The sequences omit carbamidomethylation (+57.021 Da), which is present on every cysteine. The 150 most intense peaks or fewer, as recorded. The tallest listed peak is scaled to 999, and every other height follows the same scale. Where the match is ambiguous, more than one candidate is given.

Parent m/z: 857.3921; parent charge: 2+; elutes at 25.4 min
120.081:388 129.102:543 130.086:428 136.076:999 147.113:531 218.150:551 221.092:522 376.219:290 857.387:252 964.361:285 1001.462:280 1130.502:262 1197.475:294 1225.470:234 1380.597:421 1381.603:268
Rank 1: YGISYEGGDNFISAAK with a sodium ion in place of a proton (+21.982 Da) (unlocalised) 90%
Peak labels: 147.113 y1, 218.150 y2, 376.219 y4, 1001.462 y10, 1130.502 y11, 1380.597 y13, 221.092 b2, 964.361 b9, 1225.470 b11, 129.102 y1-H2O, 130.086 y1-NH3, 1197.475 a11, 857.387 prec^2, 120.081 imm F, 136.076 imm Y, 1381.603 y13 iso1

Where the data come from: The digesting enzyme was trypsin. Data acquired on Q Exactive.